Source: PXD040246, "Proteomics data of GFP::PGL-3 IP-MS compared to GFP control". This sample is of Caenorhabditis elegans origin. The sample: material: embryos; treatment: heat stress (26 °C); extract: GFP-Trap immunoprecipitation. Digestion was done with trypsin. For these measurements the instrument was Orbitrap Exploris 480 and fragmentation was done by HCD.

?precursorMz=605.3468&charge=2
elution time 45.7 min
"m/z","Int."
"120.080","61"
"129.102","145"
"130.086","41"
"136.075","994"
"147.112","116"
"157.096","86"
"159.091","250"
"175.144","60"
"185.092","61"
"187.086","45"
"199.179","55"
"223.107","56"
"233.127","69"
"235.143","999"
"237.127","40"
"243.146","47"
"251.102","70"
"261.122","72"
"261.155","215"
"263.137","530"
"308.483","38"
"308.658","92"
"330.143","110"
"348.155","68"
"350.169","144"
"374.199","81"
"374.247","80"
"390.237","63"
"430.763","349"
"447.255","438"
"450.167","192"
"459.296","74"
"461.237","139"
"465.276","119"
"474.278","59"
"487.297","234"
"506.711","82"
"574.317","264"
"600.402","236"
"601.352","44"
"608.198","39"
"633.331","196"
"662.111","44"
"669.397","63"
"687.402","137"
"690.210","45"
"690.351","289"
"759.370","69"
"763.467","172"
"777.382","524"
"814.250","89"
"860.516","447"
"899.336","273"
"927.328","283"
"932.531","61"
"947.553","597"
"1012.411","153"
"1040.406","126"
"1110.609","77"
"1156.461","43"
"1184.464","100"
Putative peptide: VYSPYLLINK (near certain)
Mods: none
Chemical formula: C59H92N12O15
Monoisotopic mass: 1208.6805 Da
Explained intensity: 57%
Bond coverage: 7 of 9
From protein: DNA polymerase delta catalytic subunit (F10C2.4, P90829)
Location: 768-777
Taxon: Caenorhabditis elegans
Matched peaks:
235.143 a2
136.075 Y immonium
947.553 y8
263.137 b2
860.516 y7
430.763 y7^2+
600.402 y5
261.155 y2
763.467 y6
129.102 y1-H2O
350.169 b3
461.237 internal SPYL
465.276 y8-H2O^2+
147.112 y1
330.143 internal YSP-H2O
157.096 internal SP-CO
1110.609 y9
261.122 internal PY
251.102 internal YS
233.127 internal PY-CO
348.155 internal YSP
390.237 internal YLL
185.092 internal SP
474.278 y8^2+
223.107 internal YS-CO
243.146 y2-H2O
130.086 y1-NH3